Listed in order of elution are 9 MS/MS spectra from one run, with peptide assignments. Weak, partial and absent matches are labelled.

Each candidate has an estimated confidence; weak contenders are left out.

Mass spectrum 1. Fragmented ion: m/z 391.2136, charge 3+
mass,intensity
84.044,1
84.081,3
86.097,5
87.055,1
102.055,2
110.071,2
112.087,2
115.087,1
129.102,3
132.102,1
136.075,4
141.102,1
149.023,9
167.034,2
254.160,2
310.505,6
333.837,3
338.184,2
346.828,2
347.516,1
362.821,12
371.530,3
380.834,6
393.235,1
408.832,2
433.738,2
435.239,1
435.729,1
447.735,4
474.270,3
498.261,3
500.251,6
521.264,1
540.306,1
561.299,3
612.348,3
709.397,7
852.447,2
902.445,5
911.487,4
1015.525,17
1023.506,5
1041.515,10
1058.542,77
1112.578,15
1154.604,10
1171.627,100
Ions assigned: 132.102 is y(1) +L | 474.270 is y(4) +GRE | 561.299 is y(5) +S | 1015.525 is y(9) | 254.160 is b(2) +RP | 911.487 is b(8) | 393.235 is b(3)-NH3 | 447.735 is b(8)-NH3++ | 1023.506 is b(9)-NH3 | 1171.627 is precursor | 84.044 is immonium E-H2O | 86.097 is immonium L/I | 87.055 is immonium N | 102.055 is immonium E | 112.087 is immonium R-NH3
ID: RPRSNSGREL
Chance of being right: 0.90
Error: -2.4 ppm; Intensity explained: 42%

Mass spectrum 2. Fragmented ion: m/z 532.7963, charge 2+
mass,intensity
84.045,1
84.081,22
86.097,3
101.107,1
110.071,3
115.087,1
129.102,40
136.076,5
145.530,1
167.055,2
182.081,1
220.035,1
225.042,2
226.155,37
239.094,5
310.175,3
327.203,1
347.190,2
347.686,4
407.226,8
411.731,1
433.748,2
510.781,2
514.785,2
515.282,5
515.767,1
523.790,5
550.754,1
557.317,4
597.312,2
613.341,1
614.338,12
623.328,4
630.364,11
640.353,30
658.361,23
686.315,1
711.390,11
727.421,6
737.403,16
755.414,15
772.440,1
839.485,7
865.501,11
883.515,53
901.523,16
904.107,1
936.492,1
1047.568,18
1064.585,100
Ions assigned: 182.081 is y(1) +Y | 310.175 is y(2) +K | 407.226 is y(3) +P | 936.492 is y(8) | 557.317 is b(5) | 658.361 is b(6) +T | 755.414 is b(7) +P | 883.515 is b(8) +K | 640.353 is b(6)-H2O | 737.403 is b(7)-H2O | 865.501 is b(8)-H2O | 433.748 is b(8)-NH3++ | 101.107 is a(1) | 630.364 is a(6) | 727.421 is a(7) | 523.790 is precursor-H2O++ | 1064.585 is precursor | 327.203 is internal TPK | 84.081 is immonium K-NH3 | 136.076 is immonium Y
ID: KTRGNTPKY
Chance of being right: 0.99
Error: +0.6 ppm; Intensity explained: 63%

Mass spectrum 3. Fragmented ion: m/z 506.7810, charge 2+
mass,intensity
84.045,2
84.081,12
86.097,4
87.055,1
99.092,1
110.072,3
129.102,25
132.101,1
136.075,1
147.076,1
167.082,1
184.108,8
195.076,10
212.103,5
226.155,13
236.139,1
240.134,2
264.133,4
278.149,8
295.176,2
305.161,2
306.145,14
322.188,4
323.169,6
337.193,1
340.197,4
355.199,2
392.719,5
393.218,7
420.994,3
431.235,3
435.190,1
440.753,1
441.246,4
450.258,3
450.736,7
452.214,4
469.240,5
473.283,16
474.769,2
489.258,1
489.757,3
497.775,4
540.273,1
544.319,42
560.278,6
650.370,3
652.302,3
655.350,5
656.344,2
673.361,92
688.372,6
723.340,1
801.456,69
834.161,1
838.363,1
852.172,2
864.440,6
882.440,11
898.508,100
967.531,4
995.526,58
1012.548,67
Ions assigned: 132.101 is y(1) +L | 473.283 is y(4) +GQR | 544.319 is y(5) +A | 673.361 is y(6) +E | 801.456 is y(7) +K | 898.508 is y(8) +P | 212.103 is b(2) +NP | 340.197 is b(3) +K | 469.240 is b(4) +E | 540.273 is b(5) +A | 655.350 is y(6)-H2O | 392.719 is y(7)-NH3++ | 440.753 is y(8)-H2O++ | 441.246 is y(8)-NH3++ | 195.076 is b(2)-NH3 | 322.188 is b(3)-H2O | 323.169 is b(3)-NH3 | 452.214 is b(4)-NH3 | 87.055 is a(1) | 184.108 is a(2) | 497.775 is precursor-H2O++ | 1012.548 is precursor | 226.155 is internal PK | 355.199 is internal PKE | 84.045 is immonium E-H2O | 84.081 is immonium K-NH3 | 86.097 is immonium L/I
ID: NPKEAGQRL
Chance of being right: 0.99
Error: +1.3 ppm; Intensity explained: 71%

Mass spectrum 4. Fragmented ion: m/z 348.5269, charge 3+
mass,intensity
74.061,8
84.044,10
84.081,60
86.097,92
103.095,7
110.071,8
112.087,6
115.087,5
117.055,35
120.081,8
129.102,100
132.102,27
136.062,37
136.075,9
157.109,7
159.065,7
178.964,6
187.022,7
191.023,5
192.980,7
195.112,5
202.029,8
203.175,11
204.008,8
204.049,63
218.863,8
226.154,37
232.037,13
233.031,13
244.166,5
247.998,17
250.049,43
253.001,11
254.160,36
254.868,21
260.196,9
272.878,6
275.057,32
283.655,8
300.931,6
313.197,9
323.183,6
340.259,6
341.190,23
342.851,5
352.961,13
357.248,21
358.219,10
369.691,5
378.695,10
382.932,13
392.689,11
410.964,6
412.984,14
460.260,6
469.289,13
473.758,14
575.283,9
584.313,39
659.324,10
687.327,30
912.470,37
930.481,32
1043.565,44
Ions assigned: 132.102 is y(1) +L | 260.196 is y(2) +K | 357.248 is y(3) +P | 460.260 is y(4) +C | 575.283 is y(5) +D | 254.160 is b(2) +RP | 341.190 is b(3) +S | 469.289 is b(4) +K | 584.313 is b(5) +D | 687.327 is b(6) +C | 392.689 is b(7)++ +P | 912.470 is b(8) +K | 323.183 is b(3)-H2O | 283.655 is b(5)-H2O++ | 313.197 is a(3) | 659.324 is a(6) | 342.851 is precursor-NH3+++ | 1043.565 is precursor | 84.081 is immonium K-NH3 | 86.097 is immonium L/I | 112.087 is immonium R-NH3
ID: RPSKDCPKL
Chance of being right: 0.99
Error: -0.5 ppm; Intensity explained: 42%

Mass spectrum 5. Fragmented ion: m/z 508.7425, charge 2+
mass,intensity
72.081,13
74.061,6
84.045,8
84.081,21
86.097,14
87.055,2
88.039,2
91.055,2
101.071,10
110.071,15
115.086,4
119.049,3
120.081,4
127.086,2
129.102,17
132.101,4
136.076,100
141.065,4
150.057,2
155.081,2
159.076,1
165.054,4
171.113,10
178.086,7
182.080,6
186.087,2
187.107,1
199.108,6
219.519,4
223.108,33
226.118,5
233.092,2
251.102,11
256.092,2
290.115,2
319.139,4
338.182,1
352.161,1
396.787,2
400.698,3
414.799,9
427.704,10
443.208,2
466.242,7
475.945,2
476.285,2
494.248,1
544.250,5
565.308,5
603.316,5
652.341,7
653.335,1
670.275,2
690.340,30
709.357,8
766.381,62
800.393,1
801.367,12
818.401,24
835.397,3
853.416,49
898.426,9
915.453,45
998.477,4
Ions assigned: 182.080 is y(1) +Y | 338.182 is y(2) +R | 466.242 is y(3) +Q | 565.308 is y(4) +V | 652.341 is y(5) +S | 709.357 is y(6) +G | 766.381 is y(7) +G | 853.416 is y(8) +S | 251.102 is b(2) +YS | 835.397 is b(8) | 233.092 is b(2)-H2O | 290.115 is b(3)-H2O | 223.108 is a(2) | 187.107 is internal SV | 72.081 is immonium V | 84.045 is immonium Q-NH3 | 101.071 is immonium Q | 136.076 is immonium Y
ID: YSGGSVQRY
Chance of being right: 0.99
Error: -1.8 ppm; Intensity explained: 51%

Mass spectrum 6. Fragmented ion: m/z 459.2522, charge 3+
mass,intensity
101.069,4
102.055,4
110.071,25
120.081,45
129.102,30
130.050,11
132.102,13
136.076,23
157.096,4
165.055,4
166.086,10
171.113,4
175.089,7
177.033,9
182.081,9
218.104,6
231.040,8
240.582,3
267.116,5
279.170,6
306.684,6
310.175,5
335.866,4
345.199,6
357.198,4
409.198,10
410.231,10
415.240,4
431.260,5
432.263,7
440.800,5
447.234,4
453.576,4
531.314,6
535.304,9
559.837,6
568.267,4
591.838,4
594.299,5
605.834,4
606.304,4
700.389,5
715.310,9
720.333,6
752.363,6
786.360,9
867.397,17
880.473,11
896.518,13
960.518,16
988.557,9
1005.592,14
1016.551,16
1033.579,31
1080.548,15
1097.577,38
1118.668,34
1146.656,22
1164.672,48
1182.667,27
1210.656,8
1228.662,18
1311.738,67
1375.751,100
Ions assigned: 166.086 is y(1) +F | 279.170 is y(2) +L | 700.389 is y(5) +QRH | 960.518 is b(7) | 1097.577 is b(8) +H | 1210.656 is b(9) +L | 605.834 is b(9)++ | 880.473 is y(7)-CH4SO | 896.518 is b(7)-CH4SO | 1033.579 is b(8)-CH4SO | 1080.548 is b(8)-NH3 | 1146.656 is b(9)-CH4SO | 1182.667 is a(9) | 453.576 is precursor-NH3+++ | 101.069 is immonium Q | 110.071 is immonium H | 120.081 is immonium F
ID: RFKPM[+15.9949]QRHLF
Chance of being right: 0.90
Error: +0.3 ppm; Intensity explained: 32%

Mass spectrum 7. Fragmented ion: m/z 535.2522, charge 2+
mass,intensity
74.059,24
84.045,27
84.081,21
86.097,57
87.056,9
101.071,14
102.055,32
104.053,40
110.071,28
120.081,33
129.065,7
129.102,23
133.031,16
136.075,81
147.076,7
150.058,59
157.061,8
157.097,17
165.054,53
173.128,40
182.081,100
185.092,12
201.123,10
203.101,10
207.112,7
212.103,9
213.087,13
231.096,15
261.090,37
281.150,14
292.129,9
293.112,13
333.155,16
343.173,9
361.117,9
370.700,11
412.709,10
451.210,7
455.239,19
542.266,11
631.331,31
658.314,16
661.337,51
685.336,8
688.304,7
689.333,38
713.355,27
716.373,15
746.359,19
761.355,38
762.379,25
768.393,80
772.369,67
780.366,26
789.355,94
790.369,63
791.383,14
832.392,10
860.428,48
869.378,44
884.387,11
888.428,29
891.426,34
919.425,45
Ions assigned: 182.081 is y(1) +Y | 281.150 is y(2) +V | 869.378 is y(7) | 201.123 is b(2) +TV | 658.314 is b(6) | 789.355 is b(7) +M | 888.428 is b(8) +V | 74.059 is a(1) | 173.128 is a(2) | 860.428 is a(8) | 84.045 is immonium E-H2O | 102.055 is immonium E | 104.053 is immonium M | 136.075 is immonium Y
ID: TVERDGMVY
Chance of being right: 0.99
Error: -1.1 ppm; Intensity explained: 34%

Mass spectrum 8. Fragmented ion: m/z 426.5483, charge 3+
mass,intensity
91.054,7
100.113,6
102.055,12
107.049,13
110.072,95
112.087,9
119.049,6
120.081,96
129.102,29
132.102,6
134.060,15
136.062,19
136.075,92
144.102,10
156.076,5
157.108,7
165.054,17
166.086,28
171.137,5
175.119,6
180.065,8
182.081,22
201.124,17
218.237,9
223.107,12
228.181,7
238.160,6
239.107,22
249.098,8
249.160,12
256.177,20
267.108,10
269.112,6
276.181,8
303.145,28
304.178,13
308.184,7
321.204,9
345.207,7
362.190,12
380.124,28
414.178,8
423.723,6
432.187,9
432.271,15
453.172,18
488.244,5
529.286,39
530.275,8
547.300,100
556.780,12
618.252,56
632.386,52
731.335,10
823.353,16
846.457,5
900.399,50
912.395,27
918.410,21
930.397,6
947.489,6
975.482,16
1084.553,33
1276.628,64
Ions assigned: 166.086 is y(1) +F | 303.145 is y(2) +H | 432.187 is y(3) +E | 618.252 is y(5) +GE | 731.335 is y(6) +L | 304.178 is b(2) +RF | 432.271 is b(3) +K | 547.300 is b(4) +D | 846.457 is b(7) +LGE | 423.723 is b(7)++ | 975.482 is b(8) +E | 488.244 is b(8)++ | 556.780 is b(9)++ +H | 414.178 is y(3)-H2O | 529.286 is b(4)-H2O | 530.275 is b(4)-NH3 | 276.181 is a(2) | 947.489 is a(8) | 249.098 is internal EH-H2O | 267.108 is internal EH | 453.172 is internal GEEH | 102.055 is immonium E | 110.072 is immonium H | 112.087 is immonium R-NH3 | 120.081 is immonium F
ID: RFKDLGEEHF
Chance of being right: 0.99
Error: +2.4 ppm; Intensity explained: 46%

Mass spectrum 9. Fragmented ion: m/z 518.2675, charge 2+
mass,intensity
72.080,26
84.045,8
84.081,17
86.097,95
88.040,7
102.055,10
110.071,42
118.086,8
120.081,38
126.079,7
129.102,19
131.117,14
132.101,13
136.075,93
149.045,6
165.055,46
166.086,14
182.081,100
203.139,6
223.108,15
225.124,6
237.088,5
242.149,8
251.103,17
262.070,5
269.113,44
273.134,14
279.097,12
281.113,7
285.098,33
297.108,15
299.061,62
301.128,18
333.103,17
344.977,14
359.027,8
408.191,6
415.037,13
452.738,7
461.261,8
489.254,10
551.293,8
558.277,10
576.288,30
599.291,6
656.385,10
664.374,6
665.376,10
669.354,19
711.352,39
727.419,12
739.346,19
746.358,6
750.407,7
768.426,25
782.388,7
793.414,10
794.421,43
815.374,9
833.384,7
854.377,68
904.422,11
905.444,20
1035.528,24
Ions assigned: 166.086 is y(1) +F | 281.113 is y(2) +D | 664.374 is y(6) | 301.128 is b(2) +HY | 273.134 is a(2) | 1035.528 is precursor | 84.081 is immonium K-NH3 | 86.097 is immonium L/I | 88.040 is immonium D | 110.071 is immonium H | 120.081 is immonium F | 136.075 is immonium Y
ID: HYAKIAADF
Chance of being right: 0.55

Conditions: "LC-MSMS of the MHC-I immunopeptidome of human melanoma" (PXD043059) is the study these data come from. The material is from Homo sapiens. Sample conditions: extract: MHC class I immunoprecipitated peptides. Proteolytic digestion was not part of the sample preparation. Recorded on orbitrap.